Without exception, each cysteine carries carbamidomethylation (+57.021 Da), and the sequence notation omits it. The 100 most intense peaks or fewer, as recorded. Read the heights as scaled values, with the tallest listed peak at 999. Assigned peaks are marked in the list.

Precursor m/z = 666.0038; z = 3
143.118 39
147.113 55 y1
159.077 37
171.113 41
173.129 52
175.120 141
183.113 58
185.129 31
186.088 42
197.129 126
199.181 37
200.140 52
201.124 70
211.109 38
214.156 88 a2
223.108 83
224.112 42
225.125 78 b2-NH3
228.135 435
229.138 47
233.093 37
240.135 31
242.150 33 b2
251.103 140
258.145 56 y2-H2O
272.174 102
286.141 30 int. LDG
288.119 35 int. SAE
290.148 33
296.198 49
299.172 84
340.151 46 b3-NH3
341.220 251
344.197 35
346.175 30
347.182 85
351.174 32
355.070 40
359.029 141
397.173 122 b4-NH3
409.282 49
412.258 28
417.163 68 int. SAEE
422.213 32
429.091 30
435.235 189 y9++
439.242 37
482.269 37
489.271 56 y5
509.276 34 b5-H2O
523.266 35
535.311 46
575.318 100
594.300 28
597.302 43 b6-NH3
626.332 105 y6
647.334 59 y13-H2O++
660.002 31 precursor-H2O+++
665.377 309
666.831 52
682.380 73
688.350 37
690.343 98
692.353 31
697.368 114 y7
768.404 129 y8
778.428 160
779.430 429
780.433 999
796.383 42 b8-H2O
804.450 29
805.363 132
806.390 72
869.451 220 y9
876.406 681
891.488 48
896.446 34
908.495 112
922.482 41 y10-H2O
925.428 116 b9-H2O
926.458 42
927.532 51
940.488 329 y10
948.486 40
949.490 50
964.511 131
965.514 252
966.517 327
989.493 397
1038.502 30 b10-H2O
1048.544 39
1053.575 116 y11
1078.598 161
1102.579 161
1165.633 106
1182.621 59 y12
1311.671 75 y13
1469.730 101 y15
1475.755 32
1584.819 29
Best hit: QLDGLSAEEIATAAHAAAEK [firm]
Molecular formula: C84H138N24O32
Calculated monoisotopic mass: 1994.9909 Da
Mass error: -0.7 ppm
Bonds covered: 12 of 19
Taxon: Enterobacter cloacae
Residues the ladder does not order: Q1-L2, D3-L5, S6-A7, A16-E19

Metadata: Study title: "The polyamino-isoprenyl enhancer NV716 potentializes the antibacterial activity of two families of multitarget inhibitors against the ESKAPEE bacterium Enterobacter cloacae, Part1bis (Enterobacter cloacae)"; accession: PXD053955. The sample was taken from Enterobacter cloacae. Sample details: strain: ATCC 23355; material: cell lysate; extract: streptavidin enrichment of click-labelled proteins. The protease here was trypsin. Instrument: Q Exactive Plus. Where isotope peaks gave a fragment's charge, it was converted to its singly charged m/z.